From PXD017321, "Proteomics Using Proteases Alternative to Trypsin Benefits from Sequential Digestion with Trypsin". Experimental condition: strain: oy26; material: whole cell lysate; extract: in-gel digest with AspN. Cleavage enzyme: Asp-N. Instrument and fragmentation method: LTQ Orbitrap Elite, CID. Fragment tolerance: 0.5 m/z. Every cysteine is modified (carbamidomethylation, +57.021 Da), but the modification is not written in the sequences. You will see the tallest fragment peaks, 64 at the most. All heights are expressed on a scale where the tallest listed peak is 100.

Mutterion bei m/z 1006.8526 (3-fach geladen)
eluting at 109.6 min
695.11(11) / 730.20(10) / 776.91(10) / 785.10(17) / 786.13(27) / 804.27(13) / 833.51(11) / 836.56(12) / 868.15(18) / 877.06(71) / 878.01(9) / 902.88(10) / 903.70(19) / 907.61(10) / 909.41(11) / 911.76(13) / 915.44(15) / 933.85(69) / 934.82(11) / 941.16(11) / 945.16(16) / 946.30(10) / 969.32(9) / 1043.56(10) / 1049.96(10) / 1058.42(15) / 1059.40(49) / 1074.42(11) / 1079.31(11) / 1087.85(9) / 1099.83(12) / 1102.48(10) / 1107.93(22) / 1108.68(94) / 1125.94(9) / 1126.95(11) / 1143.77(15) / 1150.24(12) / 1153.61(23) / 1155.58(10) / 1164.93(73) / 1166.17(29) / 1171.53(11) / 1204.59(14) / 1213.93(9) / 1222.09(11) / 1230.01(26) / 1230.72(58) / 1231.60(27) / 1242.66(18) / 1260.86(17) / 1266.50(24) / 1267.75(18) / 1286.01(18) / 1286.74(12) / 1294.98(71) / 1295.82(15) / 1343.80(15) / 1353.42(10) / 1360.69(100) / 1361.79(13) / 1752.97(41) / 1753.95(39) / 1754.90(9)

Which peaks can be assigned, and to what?
ion	m/z
y7	915.44
y8	1043.56
y9	1171.53
y10	1242.66
y11	1343.80
y13²⁺	785.10
y15	1752.97
y15²⁺	877.06
y16²⁺	933.85
y20²⁺	1164.93
y22²⁺	1294.98
y23²⁺	1360.69
y24³⁺	945.16
b7	804.27
b10	1153.61
y15-H2O²⁺	868.15
y15 13C	1753.95

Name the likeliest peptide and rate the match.
1) DALMEMIVLHLPSPKTAQQYRAETLY - 99%

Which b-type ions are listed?
b7 and b10.